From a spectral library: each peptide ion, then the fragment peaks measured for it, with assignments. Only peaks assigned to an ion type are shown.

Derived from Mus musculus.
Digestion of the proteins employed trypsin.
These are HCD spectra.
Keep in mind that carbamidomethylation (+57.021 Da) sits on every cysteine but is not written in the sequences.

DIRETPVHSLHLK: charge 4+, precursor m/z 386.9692
102.055,0.06 = immonium E
110.072,1.00 = immonium H
129.102,0.61 = y(1)-H2O
130.086,0.38 = y(1)-NH3
147.113,0.47 = y(1)
169.134,0.29 = int PV-CO
197.129,0.14 = int PV
201.124,0.51 = a(2)
223.155,0.08 = int LH-CO
225.099,0.08 = int HS
237.135,0.06 = int VH
251.150,0.17 = int LH
260.197,0.22 = y(2)
286.151,0.05 = int RE
320.172,0.07 = int HSL-H2O
334.187,0.05 = int PVH
338.182,0.21 = int HSL
358.714,0.12 = y(6)-H2O^2+
367.719,0.30 = y(6)^2+
385.220,0.13 = b(3)
397.256,0.12 = y(3)
399.235,0.06 = int IRE
465.780,0.09 = y(8)^2+
475.242,0.09 = int HSLH
486.267,0.11 = a(4)
500.283,0.05 = int IRET
510.340,0.05 = y(4)
514.261,0.12 = b(4)
597.299,0.06 = b(5)-H2O
597.372,0.15 = y(5)
615.310,0.12 = b(5)
734.432,0.13 = y(6)
Probability correct: 99%

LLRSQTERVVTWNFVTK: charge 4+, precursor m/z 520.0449
102.055,0.18 = immonium E
112.087,0.08 = immonium R-NH3
120.081,1.00 = immonium F
129.102,0.55 = y(1)-H2O
130.086,0.38 = y(1)-NH3
147.113,0.54 = y(1)
159.092,0.94 = immonium W
199.181,0.16 = a(2)
201.123,0.07 = int VT
230.150,0.16 = y(2)-H2O
234.124,0.10 = int NF-CO
248.160,0.63 = y(2)
262.119,0.10 = int NF
347.229,0.21 = y(3)
361.186,0.07 = int NFV
484.269,0.10 = b(8)-NH3^2+
492.783,0.30 = b(8)^2+
494.297,0.18 = y(4)
542.318,0.14 = b(9)^2+
591.312,0.07 = y(5)-NH3
591.851,0.22 = b(10)^2+
608.340,0.17 = y(5)
633.370,0.31 = b(11)-H2O^2+
642.375,0.36 = b(11)^2+
655.360,0.17 = y(16)^3+
735.416,0.09 = b(12)^2+
792.436,0.16 = b(13)^2+
792.937,0.18 = b(13)^2+ 13C
795.429,0.16 = y(13)-H2O^2+
828.459,0.06 = b(7)
Probability correct: 99%

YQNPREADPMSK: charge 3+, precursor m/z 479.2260
104.053,0.02 = immonium M
112.087,0.01 = immonium R-NH3
129.102,0.15 = y(1)-H2O
130.086,0.10 = y(1)-NH3
136.076,1.00 = immonium Y
147.113,0.10 = y(1)
216.134,0.06 = y(2)-H2O
234.145,0.18 = y(2)
275.102,0.03 = b(2)-NH3
292.129,0.04 = b(2)
316.132,0.04 = int PMS
365.185,0.04 = y(3)
444.227,0.02 = y(4)-H2O
462.238,0.20 = y(4)
515.752,0.02 = y(9)^2+
569.267,0.08 = int PREAD
572.774,0.02 = y(10)^2+
628.291,0.02 = y(11)-NH3^2+
666.323,0.02 = int PREADP
Probability correct: 99%